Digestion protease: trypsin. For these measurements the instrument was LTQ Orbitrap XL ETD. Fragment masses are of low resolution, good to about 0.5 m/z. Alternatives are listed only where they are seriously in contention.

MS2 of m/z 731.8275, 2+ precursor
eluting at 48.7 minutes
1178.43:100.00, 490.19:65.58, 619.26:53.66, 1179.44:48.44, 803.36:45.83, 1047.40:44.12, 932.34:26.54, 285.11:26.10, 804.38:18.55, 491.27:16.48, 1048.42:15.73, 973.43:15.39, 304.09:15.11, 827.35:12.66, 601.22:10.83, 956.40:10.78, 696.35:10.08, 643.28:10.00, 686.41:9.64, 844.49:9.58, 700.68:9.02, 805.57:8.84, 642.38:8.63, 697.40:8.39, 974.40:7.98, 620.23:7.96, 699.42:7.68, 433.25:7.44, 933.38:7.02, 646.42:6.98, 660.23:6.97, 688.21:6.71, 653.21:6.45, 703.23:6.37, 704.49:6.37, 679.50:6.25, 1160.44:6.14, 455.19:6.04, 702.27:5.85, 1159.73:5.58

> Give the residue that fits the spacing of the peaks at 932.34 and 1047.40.
The gap equals 115.06 and corresponds to aspartate (D), which has a residue mass of 115.03.

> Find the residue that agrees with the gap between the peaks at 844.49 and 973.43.
The gap amounts to 128.94; the matching residue is glutamate (E) at residue mass 129.04.

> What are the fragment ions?
y2+ at 304.09, y3+ at 433.25, y4+ at 490.19, y5+ at 619.26, y7+ at 803.36, y8+ at 932.34, y9+ at 1047.40, y10+ at 1178.43, y11++ at 646.42, b3+ at 285.11, b6+ at 660.23, b8+ at 844.49, b9+ at 973.43, y5-H2O+ at 601.22, y10-H2O+ at 1160.44, b6-NH3+ at 643.28, b8-NH3+ at 827.35, b9-NH3+ at 956.40, a7+ at 703.23, y4+ M+1 at 491.27, y5+ M+1 at 620.23, y7+ M+1 at 804.38, y8+ M+1 at 933.38, b9+ M+1 at 974.40, y9+ M+1 at 1048.42, y10+ M+1 at 1179.44

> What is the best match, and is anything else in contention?
NGIMDEALEGEER [very high]